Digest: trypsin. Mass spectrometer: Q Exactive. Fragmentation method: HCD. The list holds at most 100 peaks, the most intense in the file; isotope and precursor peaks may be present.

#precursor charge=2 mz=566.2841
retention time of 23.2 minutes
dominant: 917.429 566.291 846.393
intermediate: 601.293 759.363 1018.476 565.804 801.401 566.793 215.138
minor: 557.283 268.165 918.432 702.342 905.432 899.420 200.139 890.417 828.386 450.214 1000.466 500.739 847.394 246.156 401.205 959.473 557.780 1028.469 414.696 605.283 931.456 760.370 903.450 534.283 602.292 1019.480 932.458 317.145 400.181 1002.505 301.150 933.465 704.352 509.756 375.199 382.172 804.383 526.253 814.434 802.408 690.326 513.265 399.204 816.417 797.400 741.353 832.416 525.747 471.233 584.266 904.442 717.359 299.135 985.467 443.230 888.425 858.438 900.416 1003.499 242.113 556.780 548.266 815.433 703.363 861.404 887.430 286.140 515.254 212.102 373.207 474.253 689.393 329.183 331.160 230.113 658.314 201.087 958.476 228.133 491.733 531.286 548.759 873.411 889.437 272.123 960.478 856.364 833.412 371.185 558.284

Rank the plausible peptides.
ITASGTPEEAR
Confidence in the match: 99%

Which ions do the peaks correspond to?
246.156	y2+
375.199	y3+
601.293	y5+
301.150	y5++
702.342	y6+
759.363	y7+
846.393	y8+
917.429	y9+
1018.476	y10+
215.138	b2+
373.207	b4+
584.266	y5-NH3+
741.353	y7-H2O+
828.386	y8-H2O+
414.696	y8-H2O++
899.420	y9-H2O+
450.214	y9-H2O++
1000.466	y10-H2O+
500.739	y10-H2O++
268.165	b3-H2O+
513.265	b6-H2O+
557.283	prec-H2O++
201.087	int(EA)
317.145	int(TASG)
557.780	prec-H2O++ M+1
558.284	prec-H2O++ M+2
602.292	y5+ M+1
760.370	y7+ M+1
847.394	y8+ M+1
900.416	y9-H2O+ M+1
918.432	y9+ M+1
1019.480	y10+ M+1

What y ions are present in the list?
y2, y3, y5, y6, y7, y8, y9 and y10.